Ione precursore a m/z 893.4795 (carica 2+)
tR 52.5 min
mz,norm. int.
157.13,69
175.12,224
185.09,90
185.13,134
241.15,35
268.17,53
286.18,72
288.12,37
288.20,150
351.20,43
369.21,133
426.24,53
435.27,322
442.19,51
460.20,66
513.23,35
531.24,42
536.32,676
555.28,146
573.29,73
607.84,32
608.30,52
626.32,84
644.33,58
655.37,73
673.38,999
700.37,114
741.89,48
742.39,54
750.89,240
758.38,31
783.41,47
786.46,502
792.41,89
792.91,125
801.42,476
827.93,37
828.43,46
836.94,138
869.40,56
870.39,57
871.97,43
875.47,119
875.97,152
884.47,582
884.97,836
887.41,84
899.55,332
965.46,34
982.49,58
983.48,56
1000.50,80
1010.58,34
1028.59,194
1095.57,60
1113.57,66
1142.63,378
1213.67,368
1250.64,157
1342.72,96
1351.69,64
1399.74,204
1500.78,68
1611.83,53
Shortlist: {"IATTGEANELLHTFLR": "almost certain, 99%"}
Modified residues: none; Molecular formula: C79H128N22O25; Calculated mass: 1784.9421 Da; Error: +1.3 ppm; Backbone bonds with an ion: 15 of 15; Protein match: Disintegrin and metalloproteinase domain-containing protein 2 (ADAM2, Q99965); Residues: 237-252; Taxon: Homo sapiens
Peak identities:
m/z 157.13: a2
m/z 175.12: y1
m/z 185.13: b2
m/z 268.17: b3-H2O
m/z 286.18: b3
m/z 288.12: internal TGE
m/z 288.20: y2
m/z 369.21: b4-H2O
m/z 426.24: b5-H2O
m/z 435.27: y3
m/z 536.32: y4
m/z 555.28: b6-H2O
m/z 573.29: b6
m/z 626.32: b7-H2O
m/z 644.33: b7
m/z 655.37: y5-H2O
m/z 673.38: y5
m/z 700.37: y12 2+
m/z 741.89: y13-H2O 2+
m/z 742.39: y13-NH3 2+
m/z 750.89: y13 2+
m/z 786.46: y6
m/z 792.41: y14-H2O 2+
m/z 792.91: y14-NH3 2+
m/z 801.42: y14 2+
m/z 827.93: y15-H2O 2+
m/z 828.43: y15-NH3 2+
m/z 836.94: y15 2+
m/z 869.40: b9-H2O
m/z 870.39: b9-NH3
m/z 884.47: p-H2O 2+
m/z 884.97: p-NH3 2+
m/z 887.41: b9
m/z 899.55: y7
m/z 982.49: b10-H2O
m/z 983.48: b10-NH3
m/z 1000.50: b10
m/z 1010.58: y8-H2O
m/z 1028.59: y8
m/z 1095.57: b11-H2O
m/z 1113.57: b11
m/z 1142.63: y9
m/z 1213.67: y10
m/z 1250.64: b12
m/z 1342.72: y11
m/z 1351.69: b13
m/z 1399.74: y12
m/z 1500.78: y13
m/z 1611.83: b15

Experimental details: The sample originates from Homo sapiens. Protease used: trypsin. Fragmentation: HCD.